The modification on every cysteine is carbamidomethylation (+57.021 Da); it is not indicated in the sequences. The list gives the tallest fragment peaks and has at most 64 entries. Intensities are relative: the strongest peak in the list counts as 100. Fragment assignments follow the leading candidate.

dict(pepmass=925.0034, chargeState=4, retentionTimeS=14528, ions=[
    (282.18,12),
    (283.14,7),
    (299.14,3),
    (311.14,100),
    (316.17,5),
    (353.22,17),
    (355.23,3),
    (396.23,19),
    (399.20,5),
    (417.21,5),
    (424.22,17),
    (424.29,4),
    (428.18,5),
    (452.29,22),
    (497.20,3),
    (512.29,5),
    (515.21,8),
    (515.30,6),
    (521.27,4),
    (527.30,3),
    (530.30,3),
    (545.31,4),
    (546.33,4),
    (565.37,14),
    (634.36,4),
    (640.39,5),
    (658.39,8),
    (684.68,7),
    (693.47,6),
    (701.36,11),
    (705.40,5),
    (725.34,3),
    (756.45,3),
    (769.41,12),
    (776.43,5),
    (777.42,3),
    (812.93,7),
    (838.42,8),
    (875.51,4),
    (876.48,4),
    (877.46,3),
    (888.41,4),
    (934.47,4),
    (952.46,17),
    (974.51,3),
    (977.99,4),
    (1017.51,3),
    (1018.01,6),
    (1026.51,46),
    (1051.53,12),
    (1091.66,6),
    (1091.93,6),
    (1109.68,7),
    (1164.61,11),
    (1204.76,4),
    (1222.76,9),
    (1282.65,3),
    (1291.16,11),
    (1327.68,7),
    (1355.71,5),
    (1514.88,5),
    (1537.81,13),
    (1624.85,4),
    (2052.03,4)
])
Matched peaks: b3 at 311.14 | y19++ at 1026.51 | internal-QIPL at 452.29 | a4 at 396.23 | internal-PLAA at 353.22 | b4 at 424.22 | y9 at 952.46 | internal-PLAAVI at 565.37 | y14 at 1537.81 | internal-PLA at 282.18 | y10 at 1051.53 | y14++ at 769.41 | y24++ at 1291.16 | y7 at 701.36 | y11 at 1164.61 | y8 at 838.42 | internal-PSNES at 515.21 | y19+++ at 684.68 | a3 at 283.14 | y15++ at 812.93 | y12 at 1327.68 | y31+++ at 1091.93 | y19-NH3++ at 1018.01 | y5 at 515.30 | internal-PSNE at 428.18 | b7 at 705.40 | b8 at 776.43 | internal-PFA at 316.17 | b15-H2O at 1514.88 | internal-PFAT at 417.21 | y15 at 1624.85 | b6 at 634.36 | y19 at 2052.03 | b9 at 875.51 | y18++ at 977.99 | y17++ at 934.47 | b5 at 521.27 | y24-NH3++ at 1282.65 | y19-H2O++ at 1017.51 | internal-PSN at 299.14 | internal-PFATI at 530.30 | internal-LAAV at 355.23
Interpretation: [Gln->pyro-Glu]-QAQIPLAAVIKPFATIPSNESPLYLVNHGESGPVR
Match probability: 99%
Mods: cyclisation to pyroglutamate on the N-terminus
Elemental formula: C169H266N44O49
Calculated mass: 3695.9675 Da
Mass error: +4.6 ppm
Cleavages seen: 20 of 34
From protein: Protein transport protein Sec24D (SEC24D, O94855)
Position in protein: 328-362
Observed mass: 3695.984 Da
Residues the ladder does not order: Q1-Q3, I10-K11, P12-I16, N19-E20, P22-L23, G29-E30, S31-R35

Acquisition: The sample analysed here came from Homo sapiens. The sample: material: cell line; strain: OVCAR5. The digestion used trypsin. For these spectra the fragmentation method was HCD.